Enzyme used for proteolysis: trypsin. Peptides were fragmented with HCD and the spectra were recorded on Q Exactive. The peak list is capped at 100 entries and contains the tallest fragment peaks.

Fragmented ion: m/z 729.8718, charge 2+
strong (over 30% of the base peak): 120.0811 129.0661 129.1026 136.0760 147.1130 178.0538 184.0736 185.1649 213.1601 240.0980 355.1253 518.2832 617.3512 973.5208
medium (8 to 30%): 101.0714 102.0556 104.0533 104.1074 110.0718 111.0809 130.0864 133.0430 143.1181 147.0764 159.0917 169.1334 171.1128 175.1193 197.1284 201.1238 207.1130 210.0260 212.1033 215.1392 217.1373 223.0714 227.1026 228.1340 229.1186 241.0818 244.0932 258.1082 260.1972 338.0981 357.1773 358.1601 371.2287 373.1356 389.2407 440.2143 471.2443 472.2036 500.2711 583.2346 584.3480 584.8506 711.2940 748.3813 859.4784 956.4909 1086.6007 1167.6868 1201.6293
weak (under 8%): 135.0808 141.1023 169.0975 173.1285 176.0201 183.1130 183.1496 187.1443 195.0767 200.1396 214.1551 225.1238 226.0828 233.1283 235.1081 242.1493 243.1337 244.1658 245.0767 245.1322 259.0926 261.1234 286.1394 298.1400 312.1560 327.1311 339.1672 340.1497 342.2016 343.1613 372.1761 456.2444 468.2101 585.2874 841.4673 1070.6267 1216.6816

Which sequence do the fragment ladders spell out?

The precursor appears at m/z 729.8718 with charge 2+; its neutral mass is 1457.729 Da.

y ions: C-terminus first, starting mass water plus a proton (19.018):
y1 147.1130: +128.0952 = K
y2 260.1972: +113.0842 = L/I
y3 389.2407: +129.0435 = E
y4 518.2832: +129.0425 = E
y5 617.3512: +99.0680 = V
y7 859.4784: +242.1272 = a gap that fits E + L/I, or K + N (order open)
y8 973.5208: +114.0424 = N
y9 1086.6007: +113.0799 = L/I
y10 1201.6293: +115.0286 = D
Intact peptide (MH+) less the final y ion: 257.11 = a gap that fits A + W, or E + Q (order open)

b series from the N-terminal end, starting value H+ (1.007):
b2 258.1082: +257.1009 = a gap that fits A + W, or C(+57.02) + P, or E + Q (order open)
b3 373.1356: +115.0274 = D

These steps get as far as [257.1009 Da]DLN[242.1272 Da]VEELK, leaving the gaps open. Read L as L or I.

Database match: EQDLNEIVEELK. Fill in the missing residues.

Gap 257.1009 -> EQ (257.101)
Gap 242.1272 -> EI (242.127)
Peptide mass: 1457.725 Da (calculated).

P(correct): 0.99
Explained peaks: 101.0714 is imm(Q), 102.0556 is a1, 129.1026 is y1-18, 130.0864 is y1-17, 147.1130 is y1, 240.0980 is b2-18, 241.0818 is b2-17, 258.1082 is b2, 260.1972 is y2, 340.1497 is int(VEE-18), 342.2016 is int(EIV), 343.1613 is int(DLN), 355.1253 is b3-18, 357.1773 is int(QDL), 358.1601 is int(VEE), 371.2287 is y3-18, 372.1761 is int(EEL), 373.1356 is b3, 389.2407 is y3, 456.2444 is int(NEIV), 468.2101 is b4-18, 471.2443 is int(EIVE), 472.2036 is int(DLNE), 500.2711 is y4-18, 518.2832 is y4, 583.2346 is b5-17, 617.3512 is y5, 711.2940 is b6-18, 841.4673 is y7-18, 859.4784 is y7, 956.4909 is y8-17, 973.5208 is y8, 1086.6007 is y9, 1201.6293 is y10